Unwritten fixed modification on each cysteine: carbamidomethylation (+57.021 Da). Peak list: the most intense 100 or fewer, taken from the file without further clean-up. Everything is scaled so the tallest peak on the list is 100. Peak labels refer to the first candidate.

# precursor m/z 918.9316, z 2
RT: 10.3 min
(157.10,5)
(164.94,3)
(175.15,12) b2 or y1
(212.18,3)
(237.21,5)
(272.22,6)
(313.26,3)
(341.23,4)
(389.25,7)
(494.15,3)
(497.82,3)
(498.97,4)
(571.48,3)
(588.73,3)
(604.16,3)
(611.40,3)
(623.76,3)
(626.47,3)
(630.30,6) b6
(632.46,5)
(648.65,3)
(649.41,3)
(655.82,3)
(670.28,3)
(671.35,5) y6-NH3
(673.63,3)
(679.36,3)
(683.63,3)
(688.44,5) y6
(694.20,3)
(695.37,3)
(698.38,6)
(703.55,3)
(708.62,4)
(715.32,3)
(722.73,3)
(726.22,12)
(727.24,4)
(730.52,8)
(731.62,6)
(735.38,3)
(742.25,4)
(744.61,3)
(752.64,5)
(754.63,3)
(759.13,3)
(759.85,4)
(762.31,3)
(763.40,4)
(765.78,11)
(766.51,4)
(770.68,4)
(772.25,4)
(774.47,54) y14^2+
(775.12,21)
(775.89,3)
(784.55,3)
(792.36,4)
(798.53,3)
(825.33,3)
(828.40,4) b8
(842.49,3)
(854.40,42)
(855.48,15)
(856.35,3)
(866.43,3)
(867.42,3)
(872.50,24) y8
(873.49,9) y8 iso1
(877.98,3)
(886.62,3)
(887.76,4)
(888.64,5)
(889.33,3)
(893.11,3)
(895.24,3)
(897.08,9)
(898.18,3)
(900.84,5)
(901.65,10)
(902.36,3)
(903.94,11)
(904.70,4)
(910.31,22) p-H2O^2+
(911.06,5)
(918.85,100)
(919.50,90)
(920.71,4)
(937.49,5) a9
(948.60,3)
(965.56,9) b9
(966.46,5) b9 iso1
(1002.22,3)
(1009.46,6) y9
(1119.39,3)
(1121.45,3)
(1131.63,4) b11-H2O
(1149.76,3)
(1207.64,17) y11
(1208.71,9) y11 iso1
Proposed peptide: SSDSPRPTHPSPQSSNR
Probability: 0.99
Competing matches: none
Error: -1.3 ppm | Matched intensity: 25% | From protein: Calmodulin-regulated spectrin-associated protein 2 (CAMSAP2, Q08AD1) | Protein positions: 960-976 | Species: Homo sapiens | Measured neutral mass: 1835.849 Da

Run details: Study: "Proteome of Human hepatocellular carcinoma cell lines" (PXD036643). Sample origin: Homo sapiens. Recorded for this sample: run type: fraction series; strain: HCCLM3; material: cultured cells; health: hepatocellular carcinoma; medium: DMEM with 10% fetal bovine serum; extract: whole-cell lysate tryptic peptides, high-pH reversed-phase fractionated; fraction: 2. Cleaved with trypsin. Instrument = Q Exactive HF; fragmentation = HCD. MS2 resolution: low (0.5 m/z tolerance).